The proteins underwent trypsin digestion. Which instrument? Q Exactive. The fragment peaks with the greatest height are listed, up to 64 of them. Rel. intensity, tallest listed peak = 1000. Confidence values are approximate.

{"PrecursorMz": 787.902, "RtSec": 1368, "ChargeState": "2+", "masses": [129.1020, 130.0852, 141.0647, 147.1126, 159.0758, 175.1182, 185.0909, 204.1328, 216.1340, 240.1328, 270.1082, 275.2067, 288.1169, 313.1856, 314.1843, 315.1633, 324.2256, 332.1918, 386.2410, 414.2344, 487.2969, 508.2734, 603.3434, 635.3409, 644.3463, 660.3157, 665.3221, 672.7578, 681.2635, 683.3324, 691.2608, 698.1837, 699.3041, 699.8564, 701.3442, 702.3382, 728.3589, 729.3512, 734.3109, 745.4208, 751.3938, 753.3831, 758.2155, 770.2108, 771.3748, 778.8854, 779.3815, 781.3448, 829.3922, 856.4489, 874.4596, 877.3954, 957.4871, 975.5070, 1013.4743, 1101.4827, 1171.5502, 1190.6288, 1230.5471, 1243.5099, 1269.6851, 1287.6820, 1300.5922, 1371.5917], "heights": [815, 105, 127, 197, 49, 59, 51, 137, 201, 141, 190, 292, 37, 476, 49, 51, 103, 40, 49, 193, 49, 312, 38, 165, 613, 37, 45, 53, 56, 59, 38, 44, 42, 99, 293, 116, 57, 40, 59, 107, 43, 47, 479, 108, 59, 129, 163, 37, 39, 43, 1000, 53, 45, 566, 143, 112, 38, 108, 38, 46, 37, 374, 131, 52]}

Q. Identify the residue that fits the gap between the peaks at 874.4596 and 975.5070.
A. Measured gap 101.0474 versus residue mass 101.0477: a match to threonine (T).

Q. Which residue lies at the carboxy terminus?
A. K (lysine).

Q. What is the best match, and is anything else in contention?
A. ASEPSKTPSSAQEKK (confidence 99%)

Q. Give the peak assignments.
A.
mz,ion
147.1126,y1
275.2067,y2
603.3434,y5
874.4596,y8
975.5070,y9
1190.6288,y11
1287.6820,y12
644.3463,y12 2+
159.0758,b2
288.1169,b3
701.3442,b7
1171.5502,b12
1300.5922,b13
129.1020,y1-H2O
130.0852,y1-NH3
386.2410,y3-H2O
856.4489,y8-H2O
957.4871,y9-H2O
1269.6851,y12-H2O
635.3409,y12-H2O 2+
699.8564,y13-H2O 2+
141.0647,b2-H2O
270.1082,b3-H2O
683.3324,b7-H2O
779.3815,precursor-NH3 2+
185.0909,internal PS
216.1340,internal SK
313.1856,internal PSK
414.2344,internal PSKT

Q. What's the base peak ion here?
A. Assignment for m/z 874.4596: y8, i.e. the last 8 residues (PSSAQEKK), charge 1+.

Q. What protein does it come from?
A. Zinc finger piccolo-type domain-containing protein (EGK_11633, G7MIM0, Macaca mulatta), residues 608 to 622; it is shared, with other genes numbering 1.